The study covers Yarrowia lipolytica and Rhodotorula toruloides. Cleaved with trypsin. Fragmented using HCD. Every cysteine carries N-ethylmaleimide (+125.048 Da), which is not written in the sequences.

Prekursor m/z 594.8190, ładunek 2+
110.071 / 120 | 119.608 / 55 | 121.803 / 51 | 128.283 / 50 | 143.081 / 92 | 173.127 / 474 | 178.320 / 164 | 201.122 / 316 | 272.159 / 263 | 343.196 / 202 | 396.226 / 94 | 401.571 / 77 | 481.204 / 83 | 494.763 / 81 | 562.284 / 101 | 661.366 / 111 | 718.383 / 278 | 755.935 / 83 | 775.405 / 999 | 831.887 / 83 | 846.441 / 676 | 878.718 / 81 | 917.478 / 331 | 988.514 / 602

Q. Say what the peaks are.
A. 143.081 internal AA, 173.127 a2, 201.122 b2, 272.159 b3, 343.196 b4, 396.226 b5-H2O, 494.763 y11^2, 661.366 y6, 718.383 y7, 775.405 y8, 846.441 y9, 917.478 y10, 988.514 y11

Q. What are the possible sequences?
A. TVAAAGGSAVQTR [99%]

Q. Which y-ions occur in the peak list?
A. y6, y7, y8, y9, y10 and y11.

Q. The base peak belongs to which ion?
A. For m/z 775.405, the assignment is y8: the last 8 residues (GGSAVQTR), charge 1+.

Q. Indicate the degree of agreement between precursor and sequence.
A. That is an error of -2.0 ppm, since the calculated m/z is 594.8202.